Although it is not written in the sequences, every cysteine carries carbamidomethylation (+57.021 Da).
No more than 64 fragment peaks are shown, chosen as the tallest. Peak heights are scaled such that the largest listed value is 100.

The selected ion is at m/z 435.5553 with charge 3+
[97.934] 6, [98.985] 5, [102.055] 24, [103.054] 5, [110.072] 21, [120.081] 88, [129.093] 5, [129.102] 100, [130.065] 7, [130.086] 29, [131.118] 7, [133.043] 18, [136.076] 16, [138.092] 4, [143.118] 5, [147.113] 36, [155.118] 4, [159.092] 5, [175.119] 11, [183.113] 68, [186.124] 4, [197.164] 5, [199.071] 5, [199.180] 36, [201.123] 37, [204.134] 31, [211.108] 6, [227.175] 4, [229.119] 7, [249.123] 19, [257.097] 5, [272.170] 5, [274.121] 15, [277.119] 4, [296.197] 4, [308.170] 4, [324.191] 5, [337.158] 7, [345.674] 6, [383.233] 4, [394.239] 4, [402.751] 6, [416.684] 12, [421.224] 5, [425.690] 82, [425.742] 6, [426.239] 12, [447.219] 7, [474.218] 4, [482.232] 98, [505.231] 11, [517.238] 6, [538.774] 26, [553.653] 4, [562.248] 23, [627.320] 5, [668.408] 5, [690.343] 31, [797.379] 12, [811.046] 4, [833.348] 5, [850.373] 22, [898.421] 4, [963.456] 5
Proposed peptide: EVILCKDNEGK
Estimated confidence: 99%
Modifications: only the fixed ones
Chemical formula: C54H93N15O20S
Monoisotopic mass: 1303.6442 Da
Precursor error: -0.1 ppm
Intensity explained: 63%
Protein: PDZ domain-containing protein (NEMVEDRAFT_v1g101975, A7S2D9)
Species: Nematostella vectensis
Order taken from the database: E1-V2, N8-E9
Explained peaks: 102.055: a1; 129.102: y1-H2O; 130.086: y1-NH3; 133.043: imm. C(cam); 147.113: y1; 186.124: y2-H2O; 199.180: int. IL-CO; 201.123: a2; 204.134: y2; 211.108: b2-H2O; 227.175: int. IL; 229.119: b2; 274.121: int. LC; 324.191: b3-H2O; 337.158: y6-NH3²⁺; 345.674: y6²⁺; 416.684: y7-H2O²⁺; 425.690: y7²⁺; 447.219: y4; 482.232: y8²⁺; 538.774: y9²⁺; 562.248: y5; 690.343: y6; 833.348: y7-NH3; 850.373: y7; 963.456: y8

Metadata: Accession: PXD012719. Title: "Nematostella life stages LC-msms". The sample was sourced from Nematostella vectensis. The enzyme used for digestion was trypsin. Mass spectrometer: Q Exactive. Fragmentation method: HCD.